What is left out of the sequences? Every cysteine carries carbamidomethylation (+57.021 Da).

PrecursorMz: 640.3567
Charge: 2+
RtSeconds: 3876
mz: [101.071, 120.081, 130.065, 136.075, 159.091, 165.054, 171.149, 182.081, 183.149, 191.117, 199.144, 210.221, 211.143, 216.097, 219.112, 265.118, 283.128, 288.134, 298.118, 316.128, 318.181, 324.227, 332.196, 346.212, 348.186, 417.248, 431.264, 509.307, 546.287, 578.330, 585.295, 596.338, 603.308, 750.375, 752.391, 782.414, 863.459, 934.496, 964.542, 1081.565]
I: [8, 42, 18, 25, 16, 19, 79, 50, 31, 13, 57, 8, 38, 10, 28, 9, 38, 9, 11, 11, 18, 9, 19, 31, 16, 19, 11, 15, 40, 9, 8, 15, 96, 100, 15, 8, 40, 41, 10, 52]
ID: VVFALFGPTGSGK, 0.99
Modifications: none; Calculated mass: 1278.6972 Da; Precursor mass error: +1.3 ppm; Explained intensity: 65%; Bonds covered: 7 of 12; From protein: Uncharacterized protein LOC116293368 (LOC116293368, A0A6P8HNP7); Measured neutral mass: 1278.699 Da
Explained peaks:
120.081 → imm F
171.149 → a2
191.117 → int. FA-CO
199.144 → b2
219.112 → int. FA
318.181 → int. VFA
332.196 → int. FAL
346.212 → b3
348.186 → y4
417.248 → b4
431.264 → int. VFAL
546.287 → y6
585.295 → y7-H2O
603.308 → y7
750.375 → y8
863.459 → y9
934.496 → y10
1081.565 → y11

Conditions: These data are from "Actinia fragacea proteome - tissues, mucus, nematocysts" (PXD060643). The sample was sourced from Actinia fragacea. Conditions of this sample: material: nematocysts; extract: SDT buffer protein extract, trypsin digest. Proteolysis was carried out with trypsin. MS used: Q Exactive HF.